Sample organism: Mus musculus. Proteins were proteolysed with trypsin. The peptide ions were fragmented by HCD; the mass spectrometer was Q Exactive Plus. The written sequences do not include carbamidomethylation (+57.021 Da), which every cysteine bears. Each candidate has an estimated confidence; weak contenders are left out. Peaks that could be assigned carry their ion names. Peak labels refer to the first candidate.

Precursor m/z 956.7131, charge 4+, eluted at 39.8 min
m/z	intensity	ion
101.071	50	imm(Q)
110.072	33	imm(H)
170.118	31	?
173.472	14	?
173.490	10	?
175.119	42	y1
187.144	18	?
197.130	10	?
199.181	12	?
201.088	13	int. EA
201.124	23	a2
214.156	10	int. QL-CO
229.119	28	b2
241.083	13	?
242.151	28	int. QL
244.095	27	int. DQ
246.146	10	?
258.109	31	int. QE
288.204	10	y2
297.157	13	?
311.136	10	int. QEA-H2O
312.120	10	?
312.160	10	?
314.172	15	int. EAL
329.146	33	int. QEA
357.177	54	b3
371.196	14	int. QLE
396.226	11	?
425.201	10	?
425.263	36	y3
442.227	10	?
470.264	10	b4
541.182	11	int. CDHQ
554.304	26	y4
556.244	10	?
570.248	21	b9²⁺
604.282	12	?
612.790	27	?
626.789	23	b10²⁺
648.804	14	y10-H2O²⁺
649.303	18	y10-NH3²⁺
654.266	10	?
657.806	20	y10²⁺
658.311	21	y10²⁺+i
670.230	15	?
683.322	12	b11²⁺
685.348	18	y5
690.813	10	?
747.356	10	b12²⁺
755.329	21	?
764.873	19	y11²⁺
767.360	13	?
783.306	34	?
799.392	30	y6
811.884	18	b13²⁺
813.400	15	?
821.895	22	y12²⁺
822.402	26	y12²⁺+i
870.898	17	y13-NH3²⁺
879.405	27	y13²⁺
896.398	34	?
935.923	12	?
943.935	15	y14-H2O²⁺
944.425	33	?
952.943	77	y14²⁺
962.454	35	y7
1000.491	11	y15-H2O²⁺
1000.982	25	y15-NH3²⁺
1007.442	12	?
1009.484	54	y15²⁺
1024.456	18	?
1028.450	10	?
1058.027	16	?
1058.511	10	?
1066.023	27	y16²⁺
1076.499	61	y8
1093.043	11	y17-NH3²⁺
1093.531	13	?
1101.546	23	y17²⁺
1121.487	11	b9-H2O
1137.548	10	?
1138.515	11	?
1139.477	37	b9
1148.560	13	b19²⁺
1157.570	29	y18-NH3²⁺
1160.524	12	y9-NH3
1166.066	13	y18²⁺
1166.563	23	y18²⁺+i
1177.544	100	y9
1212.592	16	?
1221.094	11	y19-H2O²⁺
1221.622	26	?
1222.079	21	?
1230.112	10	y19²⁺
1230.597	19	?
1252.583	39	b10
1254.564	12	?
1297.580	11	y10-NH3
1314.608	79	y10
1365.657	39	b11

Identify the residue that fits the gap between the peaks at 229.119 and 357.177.
The residue mass of glutamine (Q) is 128.059, which matches the gap of 128.058.

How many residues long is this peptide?
30 amino acid residues.

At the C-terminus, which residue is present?
R, arginine.

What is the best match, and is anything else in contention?
IDQLECDHQLIQEALIFDNK(hib)HTNYNMEHIR (90%)

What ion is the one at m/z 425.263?
m/z 425.263 represents y3, namely the last 3 residues (HIR), charge 1+.